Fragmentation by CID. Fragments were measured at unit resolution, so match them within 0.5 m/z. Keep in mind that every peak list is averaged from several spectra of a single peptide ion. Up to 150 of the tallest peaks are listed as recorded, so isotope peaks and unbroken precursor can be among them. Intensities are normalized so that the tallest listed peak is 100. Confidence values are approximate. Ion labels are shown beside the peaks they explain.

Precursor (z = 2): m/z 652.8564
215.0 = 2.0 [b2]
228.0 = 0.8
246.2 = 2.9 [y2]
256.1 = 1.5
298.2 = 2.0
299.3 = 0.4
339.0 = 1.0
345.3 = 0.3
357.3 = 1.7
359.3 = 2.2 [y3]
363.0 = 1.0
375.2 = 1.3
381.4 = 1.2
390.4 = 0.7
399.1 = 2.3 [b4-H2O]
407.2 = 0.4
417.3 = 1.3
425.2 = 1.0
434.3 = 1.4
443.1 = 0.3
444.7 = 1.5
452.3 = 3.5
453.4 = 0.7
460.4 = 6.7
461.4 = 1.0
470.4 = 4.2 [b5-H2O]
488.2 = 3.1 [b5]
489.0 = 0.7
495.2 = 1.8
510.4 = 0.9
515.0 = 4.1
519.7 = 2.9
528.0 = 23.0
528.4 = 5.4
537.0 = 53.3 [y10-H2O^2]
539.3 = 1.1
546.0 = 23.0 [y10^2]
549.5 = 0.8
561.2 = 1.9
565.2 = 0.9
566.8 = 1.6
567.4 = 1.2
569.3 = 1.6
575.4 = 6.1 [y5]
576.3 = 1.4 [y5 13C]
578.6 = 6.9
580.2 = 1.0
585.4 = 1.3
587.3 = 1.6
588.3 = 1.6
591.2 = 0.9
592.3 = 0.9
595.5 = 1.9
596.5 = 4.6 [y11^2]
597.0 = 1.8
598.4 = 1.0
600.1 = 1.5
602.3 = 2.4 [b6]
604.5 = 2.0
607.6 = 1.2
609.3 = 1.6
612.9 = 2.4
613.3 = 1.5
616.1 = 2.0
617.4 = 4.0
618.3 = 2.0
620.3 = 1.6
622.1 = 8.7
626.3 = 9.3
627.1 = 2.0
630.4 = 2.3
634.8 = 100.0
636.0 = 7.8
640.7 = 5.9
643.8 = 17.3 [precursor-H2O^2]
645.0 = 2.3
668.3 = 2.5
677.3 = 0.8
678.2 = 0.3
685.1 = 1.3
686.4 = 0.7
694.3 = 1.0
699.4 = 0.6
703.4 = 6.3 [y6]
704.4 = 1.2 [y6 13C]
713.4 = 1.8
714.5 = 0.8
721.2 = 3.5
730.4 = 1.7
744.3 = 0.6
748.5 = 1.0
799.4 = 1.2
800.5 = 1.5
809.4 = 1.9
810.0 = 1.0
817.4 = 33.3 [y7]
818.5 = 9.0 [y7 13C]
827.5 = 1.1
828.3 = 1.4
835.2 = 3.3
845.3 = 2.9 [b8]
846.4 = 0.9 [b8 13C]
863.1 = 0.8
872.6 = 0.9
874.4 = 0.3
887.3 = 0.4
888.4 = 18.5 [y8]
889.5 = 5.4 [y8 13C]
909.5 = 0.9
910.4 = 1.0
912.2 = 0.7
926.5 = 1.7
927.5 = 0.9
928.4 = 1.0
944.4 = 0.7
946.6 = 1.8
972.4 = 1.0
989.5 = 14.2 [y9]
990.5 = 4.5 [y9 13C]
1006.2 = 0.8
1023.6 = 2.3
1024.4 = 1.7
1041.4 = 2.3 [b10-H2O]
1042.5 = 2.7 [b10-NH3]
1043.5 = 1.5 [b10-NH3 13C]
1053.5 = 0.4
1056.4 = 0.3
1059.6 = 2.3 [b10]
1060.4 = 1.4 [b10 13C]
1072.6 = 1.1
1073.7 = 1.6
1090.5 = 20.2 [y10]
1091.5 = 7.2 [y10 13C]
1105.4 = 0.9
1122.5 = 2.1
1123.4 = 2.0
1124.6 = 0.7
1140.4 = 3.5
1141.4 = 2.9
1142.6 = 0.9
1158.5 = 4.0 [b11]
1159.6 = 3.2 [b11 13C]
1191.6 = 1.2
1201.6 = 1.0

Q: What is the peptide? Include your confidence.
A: ITTTANQDTIVK, probability 99%

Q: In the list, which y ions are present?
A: y2, y3, y5, y6, y7, y8, y9, y10 and y11.

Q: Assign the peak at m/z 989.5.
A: At m/z 989.5: y9, corresponding to the last 9 residues (TANQDTIVK), charge 1+.

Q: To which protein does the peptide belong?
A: Superoxide dismutase [Mn], mitochondrial (sod2, Q9UQX0), residues 162 to 173.